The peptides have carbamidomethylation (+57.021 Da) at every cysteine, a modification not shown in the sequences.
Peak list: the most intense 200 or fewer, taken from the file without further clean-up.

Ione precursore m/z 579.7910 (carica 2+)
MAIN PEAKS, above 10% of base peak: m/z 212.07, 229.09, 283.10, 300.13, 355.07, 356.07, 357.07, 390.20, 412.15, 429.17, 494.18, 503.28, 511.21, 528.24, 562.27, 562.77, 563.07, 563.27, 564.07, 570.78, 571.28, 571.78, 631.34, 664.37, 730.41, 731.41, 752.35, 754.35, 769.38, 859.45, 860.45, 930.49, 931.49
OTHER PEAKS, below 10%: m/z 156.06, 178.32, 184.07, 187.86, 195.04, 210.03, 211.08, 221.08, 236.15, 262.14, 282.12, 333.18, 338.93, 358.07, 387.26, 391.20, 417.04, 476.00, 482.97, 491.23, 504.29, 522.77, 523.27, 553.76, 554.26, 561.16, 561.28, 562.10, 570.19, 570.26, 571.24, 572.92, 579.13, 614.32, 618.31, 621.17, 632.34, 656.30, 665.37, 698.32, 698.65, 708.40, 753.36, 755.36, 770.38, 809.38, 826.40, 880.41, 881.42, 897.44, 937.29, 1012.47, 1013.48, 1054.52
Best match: NNAEVQLGADK (prob. 99%)
PTMs: none | Formula: C47H79N15O19 | Calculated monoisotopic mass: 1157.5677 Da | Error: -0.2 ppm | Explained intensity: 72% | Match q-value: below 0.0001 | Observed mass: 1157.567 Da | Residues the ladder does not order: none
Peak identities: 211.08 is b2-H2O; 212.07 is b2-NH3; 229.09 is b2; 262.14 is y2; 282.12 is b3-H2O; 283.10 is b3-NH3; 300.13 is b3; 333.18 is y3; 390.20 is y4; 391.20 is y4 iso1; 412.15 is b4-NH3; 429.17 is b4; 503.28 is y5; 504.29 is y5 iso1; 511.21 is b5-NH3; 522.77 is y10++; 523.27 is y10++ iso1; 528.24 is b5; 570.78 is prec-H2O++; 571.28 is prec-NH3++; 571.78 is prec-NH3++ iso1; 614.32 is y6-NH3; 631.34 is y6; 632.34 is y6 iso1; 656.30 is b6; 730.41 is y7; 731.41 is y7 iso1; 752.35 is b7-NH3; 753.36 is b7-NH3 iso1; 769.38 is b7; 770.38 is b7 iso1; 809.38 is b8-NH3; 826.40 is b8; 859.45 is y8; 860.45 is y8 iso1; 880.41 is b9-NH3; 881.42 is b9-NH3 iso1; 897.44 is b9; 930.49 is y9; 931.49 is y9 iso1; 1012.47 is b10; 1013.48 is b10 iso1

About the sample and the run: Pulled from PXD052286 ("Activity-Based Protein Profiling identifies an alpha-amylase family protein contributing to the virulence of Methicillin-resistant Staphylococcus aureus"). Material from Staphylococcus aureus was analysed. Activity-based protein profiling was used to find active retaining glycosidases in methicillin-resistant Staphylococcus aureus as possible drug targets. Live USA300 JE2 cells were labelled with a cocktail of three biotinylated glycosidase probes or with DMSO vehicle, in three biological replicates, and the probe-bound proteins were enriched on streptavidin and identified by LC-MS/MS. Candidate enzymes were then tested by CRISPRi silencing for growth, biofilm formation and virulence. The sample was digested using trypsin. Note that the data were acquired on LTQ Orbitrap with CID fragmentation.